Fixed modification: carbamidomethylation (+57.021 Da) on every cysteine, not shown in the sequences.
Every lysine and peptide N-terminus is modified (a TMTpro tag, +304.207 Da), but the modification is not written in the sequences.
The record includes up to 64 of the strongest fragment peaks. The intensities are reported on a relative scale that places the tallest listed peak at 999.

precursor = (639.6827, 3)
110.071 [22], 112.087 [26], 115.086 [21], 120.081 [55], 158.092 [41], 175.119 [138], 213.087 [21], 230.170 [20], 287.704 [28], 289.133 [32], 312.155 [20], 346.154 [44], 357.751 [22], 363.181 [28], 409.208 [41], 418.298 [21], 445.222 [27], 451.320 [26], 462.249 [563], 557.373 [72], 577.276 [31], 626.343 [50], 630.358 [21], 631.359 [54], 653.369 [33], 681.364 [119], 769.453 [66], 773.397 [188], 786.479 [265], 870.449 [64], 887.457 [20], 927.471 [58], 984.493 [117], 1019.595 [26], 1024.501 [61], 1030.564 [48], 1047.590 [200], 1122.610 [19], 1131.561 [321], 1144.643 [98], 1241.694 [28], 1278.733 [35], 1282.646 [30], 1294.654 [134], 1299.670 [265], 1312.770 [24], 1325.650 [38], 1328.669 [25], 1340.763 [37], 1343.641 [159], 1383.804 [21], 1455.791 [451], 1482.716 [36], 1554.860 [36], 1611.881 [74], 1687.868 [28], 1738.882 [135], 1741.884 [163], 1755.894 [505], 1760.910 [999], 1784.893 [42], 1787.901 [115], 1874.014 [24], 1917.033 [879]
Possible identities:
1. LRPDFGGPPVDVGMR [almost certain, 99%]
Formula: C79[13C]7H138N22[15N]2O23S | Calculated mass: 1916.0263 Da | Share of listed intensity explained: 59% | Backbone bonds with an ion: 13 of 14 | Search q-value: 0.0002 | Protein: Gamma-aminobutyric acid receptor subunit beta-1 (Gabrb1, P15431) | Position in protein: 52-66 | Observed mass: 1916.026 Da | Order not fixed by the main ion series: P3-D4
Ions assigned:
y1 +R	175.119
y3 +GM	363.181
y4 +V	462.249
y5 +D	577.276
y7 +PV	773.397
y8 +P	870.449
y9 +G	927.471
y10 +G	984.493
y11 +F	1131.561
y13 +PD	1343.641
b1 +L	418.298
b2(2+) +R	287.704
b4 +PD	786.479
b7 +FGG	1047.590
b8 +P	1144.643
b9 +P	1241.694
b10 +V	1340.763
b11 +D	1455.791
b12 +V	1554.860
b13 +G	1611.881
y1-17	158.092
y2-17	289.133
y3-17	346.154
y4-17	445.222
y14-17	1482.716
b2-17	557.373
b4-17	769.453
b7-17	1030.564
a7	1019.595
a10	1312.770
precursor	1917.033
PD internal	213.087
PVD internal	312.155
PPVD internal	409.208
immonium R-17	112.087
immonium F	120.081

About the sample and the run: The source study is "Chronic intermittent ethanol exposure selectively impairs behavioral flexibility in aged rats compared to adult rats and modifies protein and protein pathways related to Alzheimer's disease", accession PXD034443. The material is from Rattus norvegicus. The sample: material: hippocampus; time: young adult (8 weeks old at start); tmt mix: ethanol gavage and water gavage rats; fraction: 7. The protease used was trypsin. Mass spectrometer: Q Exactive HF.